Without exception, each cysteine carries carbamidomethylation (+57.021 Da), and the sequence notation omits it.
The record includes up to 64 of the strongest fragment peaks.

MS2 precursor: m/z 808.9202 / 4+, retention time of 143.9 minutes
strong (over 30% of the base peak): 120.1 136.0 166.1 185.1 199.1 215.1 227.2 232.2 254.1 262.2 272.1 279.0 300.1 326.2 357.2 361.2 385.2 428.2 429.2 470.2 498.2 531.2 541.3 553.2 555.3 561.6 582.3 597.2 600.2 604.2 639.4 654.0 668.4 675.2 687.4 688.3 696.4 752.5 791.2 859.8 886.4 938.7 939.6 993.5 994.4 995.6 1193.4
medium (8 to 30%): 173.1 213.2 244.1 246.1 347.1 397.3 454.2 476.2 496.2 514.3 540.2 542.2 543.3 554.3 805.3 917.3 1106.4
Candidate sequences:
* GTIIIFGDGAGAAVLSASEEPGIISTHLHADGR	99%
Calculated monoisotopic mass: 3231.6524 Da | Bond coverage: 12 of 32 | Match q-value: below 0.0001 | Neutral mass: 3231.652 Da
Ion assignments: 120.1 = immonium F, 232.2 = y(2)+, 244.1 = a(3)+, 272.1 = b(3)+, 347.1 = y(3)+, 385.2 = b(4)+, 454.2 = y(8)++, 555.3 = y(5)+, 668.4 = y(6)+, 805.3 = y(7)+, 859.8 = y(16)++, 993.5 = y(9)+, 995.6 = y(19)++, 1106.4 = y(10)+

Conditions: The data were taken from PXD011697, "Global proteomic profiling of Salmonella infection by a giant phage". The sample under study is from Salmonella phage SPN3US. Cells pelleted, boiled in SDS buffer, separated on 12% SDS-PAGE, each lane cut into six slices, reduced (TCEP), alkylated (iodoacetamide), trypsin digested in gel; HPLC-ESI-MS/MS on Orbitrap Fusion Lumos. The sample: material: cells; medium: M9CA medium with glucose. enzyme=trypsin. The instrument was Orbitrap Fusion Lumos. Fragment m/z values are accurate only to about 0.5.